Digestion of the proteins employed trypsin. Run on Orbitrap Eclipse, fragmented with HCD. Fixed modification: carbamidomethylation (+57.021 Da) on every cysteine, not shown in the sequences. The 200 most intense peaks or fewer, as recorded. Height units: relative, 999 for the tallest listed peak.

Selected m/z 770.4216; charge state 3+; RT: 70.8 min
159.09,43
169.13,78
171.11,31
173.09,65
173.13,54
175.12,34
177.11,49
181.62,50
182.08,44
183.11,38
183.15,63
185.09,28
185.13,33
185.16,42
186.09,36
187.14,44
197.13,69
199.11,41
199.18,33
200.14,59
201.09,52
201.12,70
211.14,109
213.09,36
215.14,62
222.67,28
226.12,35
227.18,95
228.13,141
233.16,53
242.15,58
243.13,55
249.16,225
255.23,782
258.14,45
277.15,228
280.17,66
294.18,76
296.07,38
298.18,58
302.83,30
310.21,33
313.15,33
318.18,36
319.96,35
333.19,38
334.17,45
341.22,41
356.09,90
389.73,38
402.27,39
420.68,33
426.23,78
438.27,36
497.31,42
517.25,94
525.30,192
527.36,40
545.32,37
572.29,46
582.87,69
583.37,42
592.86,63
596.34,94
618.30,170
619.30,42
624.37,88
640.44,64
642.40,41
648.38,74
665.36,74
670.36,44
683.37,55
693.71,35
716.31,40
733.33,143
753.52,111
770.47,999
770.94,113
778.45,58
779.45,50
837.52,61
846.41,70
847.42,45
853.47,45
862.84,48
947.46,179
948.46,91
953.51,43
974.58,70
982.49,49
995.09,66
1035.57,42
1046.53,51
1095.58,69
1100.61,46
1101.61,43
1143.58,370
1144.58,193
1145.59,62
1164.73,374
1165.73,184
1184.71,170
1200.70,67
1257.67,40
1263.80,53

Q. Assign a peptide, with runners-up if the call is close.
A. SGLPAGSLAVSILPVTLDTPMNR (firm, 99%)

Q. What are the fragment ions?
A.
  175.12 y1
  226.12 internal PAG
  258.14 b3
  280.17 internal PVT-H2O
  298.18 internal PVT
  310.21 internal LPV
  313.15 internal PAGS
  426.23 b5
  517.25 y4
  572.29 y10++
  618.30 y5
  619.30 y5 M+1
  665.36 b8-H2O
  683.37 b8
  733.33 y6
  846.41 y7
  853.47 b10
  947.46 y8
  948.46 y8 M+1
  1035.57 b12-H2O
  1046.53 y9
  1143.58 y10
  1144.58 y10 M+1
  1145.59 y10 M+2

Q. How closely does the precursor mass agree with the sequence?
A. The theoretical m/z is 770.4226, which gives an error of -1.3 ppm.

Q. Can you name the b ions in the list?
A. b3, b5, b8 and b10.

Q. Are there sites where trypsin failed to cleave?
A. None present.